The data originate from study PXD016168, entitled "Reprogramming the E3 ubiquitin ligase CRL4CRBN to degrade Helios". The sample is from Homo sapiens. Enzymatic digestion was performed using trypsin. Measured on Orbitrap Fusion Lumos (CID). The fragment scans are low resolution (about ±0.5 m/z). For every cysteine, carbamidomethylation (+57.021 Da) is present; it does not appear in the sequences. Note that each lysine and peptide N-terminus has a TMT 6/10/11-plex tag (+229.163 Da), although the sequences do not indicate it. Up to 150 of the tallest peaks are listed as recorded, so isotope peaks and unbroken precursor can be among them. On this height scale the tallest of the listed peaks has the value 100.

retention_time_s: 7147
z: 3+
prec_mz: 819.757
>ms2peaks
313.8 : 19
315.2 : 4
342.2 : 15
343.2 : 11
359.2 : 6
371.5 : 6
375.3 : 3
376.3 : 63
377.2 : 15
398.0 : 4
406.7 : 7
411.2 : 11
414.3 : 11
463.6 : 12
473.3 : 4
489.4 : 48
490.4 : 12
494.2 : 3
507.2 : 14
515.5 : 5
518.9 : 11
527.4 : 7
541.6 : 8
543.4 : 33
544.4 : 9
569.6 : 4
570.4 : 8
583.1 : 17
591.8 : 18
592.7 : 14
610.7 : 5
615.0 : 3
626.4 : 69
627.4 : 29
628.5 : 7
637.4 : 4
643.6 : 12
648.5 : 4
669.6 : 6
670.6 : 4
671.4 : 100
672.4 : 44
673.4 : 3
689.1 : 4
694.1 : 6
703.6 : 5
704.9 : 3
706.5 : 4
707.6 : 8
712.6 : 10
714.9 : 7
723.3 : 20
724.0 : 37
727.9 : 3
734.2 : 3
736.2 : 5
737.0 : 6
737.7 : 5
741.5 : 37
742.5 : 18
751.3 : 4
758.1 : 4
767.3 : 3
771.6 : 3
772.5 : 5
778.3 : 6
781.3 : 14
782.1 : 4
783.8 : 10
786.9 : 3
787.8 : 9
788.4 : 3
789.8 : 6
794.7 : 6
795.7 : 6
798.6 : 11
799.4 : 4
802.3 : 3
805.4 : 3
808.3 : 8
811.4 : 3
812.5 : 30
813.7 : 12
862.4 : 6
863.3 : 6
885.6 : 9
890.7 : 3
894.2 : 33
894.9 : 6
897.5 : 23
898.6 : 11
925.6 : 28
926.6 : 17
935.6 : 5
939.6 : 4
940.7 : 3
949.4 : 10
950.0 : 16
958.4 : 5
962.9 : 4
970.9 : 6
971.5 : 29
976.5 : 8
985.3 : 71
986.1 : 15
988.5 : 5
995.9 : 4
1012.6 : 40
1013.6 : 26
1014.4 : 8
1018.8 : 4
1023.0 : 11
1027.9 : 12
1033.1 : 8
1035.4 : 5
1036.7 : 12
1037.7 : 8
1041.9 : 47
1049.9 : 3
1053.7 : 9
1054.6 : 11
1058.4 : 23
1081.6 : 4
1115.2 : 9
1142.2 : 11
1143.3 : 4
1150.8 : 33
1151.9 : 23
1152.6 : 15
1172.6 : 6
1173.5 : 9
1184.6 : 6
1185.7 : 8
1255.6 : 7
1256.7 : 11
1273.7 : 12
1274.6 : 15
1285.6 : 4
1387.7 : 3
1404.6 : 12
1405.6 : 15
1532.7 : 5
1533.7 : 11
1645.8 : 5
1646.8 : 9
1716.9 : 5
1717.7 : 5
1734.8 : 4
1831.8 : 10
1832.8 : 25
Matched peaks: 313.8 [y3^2], 315.2 [a1], 376.3 [y1], 377.2 [y1+i], 414.3 [b2], 463.6 [y6^2], 489.4 [y2], 490.4 [y2+i], 543.4 [b3], 544.4 [b3+i], 626.4 [y3], 627.4 [y3+i], 637.4 [b9^2], 643.6 [y9^2], 671.4 [b4], 672.4 [b4+i], 723.3 [y10^2], 741.5 [y4], 742.5 [y4+i], 781.3 [y11^2], 812.5 [y5], 813.7 [y5+i], 894.2 [y13^2], 897.5 [b6], 898.6 [b6+i], 925.6 [y6], 926.6 [y6+i], 985.3 [b15^2], 1012.6 [b7], 1013.6 [b7+i], 1041.9 [b16^2], 1053.7 [y7], 1058.4 [y16^2], 1172.6 [b8], 1184.6 [y8], 1255.6 [b9-18], 1273.7 [b9], 1404.6 [b10], 1532.7 [b11], 1645.8 [b12], 1716.9 [b13], 1717.7 [b13+i], 1831.8 [b14]
Best match: LAEQPEDCTMQLADHIK, 99%
Molecular formula: C99[13C]8H175N25[15N]2O34S2 | Share of listed intensity explained: 54% | Bonds covered: 15 of 16 | Source protein: Dynactin subunit 1 (DCTN1, Q14203) | Organism: Homo sapiens | Precursor neutral mass: 2456.249 Da | Termini: one end was not made by the enzyme